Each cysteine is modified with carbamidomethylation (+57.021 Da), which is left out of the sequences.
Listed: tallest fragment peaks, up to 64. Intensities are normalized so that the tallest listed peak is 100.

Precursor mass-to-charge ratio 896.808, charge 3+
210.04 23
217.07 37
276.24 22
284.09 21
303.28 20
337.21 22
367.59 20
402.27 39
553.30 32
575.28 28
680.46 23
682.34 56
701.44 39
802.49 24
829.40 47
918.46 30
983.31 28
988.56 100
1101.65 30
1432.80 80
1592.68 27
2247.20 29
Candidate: EGDPVALFLANEPSFIWTWLALAK (prob. 90%)
Peak annotations: 402.27 is y4 | 701.44 is y6 | 802.49 is y7 | 988.56 is y8 | 1101.65 is y9 | 1432.80 is y12 | 682.34 is b7 | 829.40 is b8 | 284.09 is b3-H2O

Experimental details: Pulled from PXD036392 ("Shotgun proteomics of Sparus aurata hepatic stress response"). The specimen is from Sparus aurata. Sample conditions: material: liver; trial: overcrowding; time: 54 days. Proteolysis: trypsin. Instrument for these spectra: Q Exactive.